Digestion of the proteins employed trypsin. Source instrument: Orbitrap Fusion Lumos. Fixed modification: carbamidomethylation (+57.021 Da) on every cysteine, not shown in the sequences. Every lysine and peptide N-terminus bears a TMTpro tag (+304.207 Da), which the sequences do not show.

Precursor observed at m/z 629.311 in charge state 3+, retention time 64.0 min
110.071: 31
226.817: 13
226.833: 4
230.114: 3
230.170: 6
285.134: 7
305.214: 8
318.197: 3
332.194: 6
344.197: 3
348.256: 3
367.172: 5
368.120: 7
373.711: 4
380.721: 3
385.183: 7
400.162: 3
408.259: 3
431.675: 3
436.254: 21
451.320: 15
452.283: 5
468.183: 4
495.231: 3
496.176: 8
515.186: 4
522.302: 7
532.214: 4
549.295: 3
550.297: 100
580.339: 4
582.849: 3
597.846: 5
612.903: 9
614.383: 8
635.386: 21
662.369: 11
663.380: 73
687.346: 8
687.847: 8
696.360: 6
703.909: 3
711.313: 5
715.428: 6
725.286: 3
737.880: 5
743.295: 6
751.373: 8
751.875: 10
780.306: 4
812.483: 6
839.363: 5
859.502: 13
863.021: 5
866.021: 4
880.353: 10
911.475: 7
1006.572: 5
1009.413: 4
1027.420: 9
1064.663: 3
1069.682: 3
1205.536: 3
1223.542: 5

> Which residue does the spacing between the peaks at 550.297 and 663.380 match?
Taking the difference yields 113.083, in agreement with leucine or isoleucine (L/I), residue mass 113.084.

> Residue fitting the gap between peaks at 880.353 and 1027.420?
The residue mass of phenylalanine (F) is 147.068, which matches the gap of 147.067.

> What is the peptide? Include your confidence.
* MNIPVFHDDQHGTA: very high, 99%

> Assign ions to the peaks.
{"b2+": 550.297, "b3+": 663.380, "imm H": 110.071, "b1+": 436.254, "a3+": 635.386, "b5+": 859.502, "y8+": 880.353, "b10++ isotope": 751.875, "y9+": 1027.420, "internal HDDQ": 496.176, "b9++ isotope": 687.847, "b10++": 751.373, "b9++": 687.346, "whole tag": 305.214, "a2+": 522.302, "y4+": 385.183, "internal FH": 285.134, "internal HDD": 368.120, "y7+": 743.295, "y11+": 1223.542, "y4-H2O+": 367.172, "b6+": 1006.572, "internal PVFHDD": 711.313, "y9-H2O+": 1009.413, "internal FHDD": 515.186, "y7-H2O+": 725.286, "y3-H2O+": 230.114, "y5-H2O+": 495.231, "y8-H2O++": 431.675, "y11-H2O+": 1205.536, "internal PVF": 344.197, "internal FHD": 400.162, "a1+": 408.259}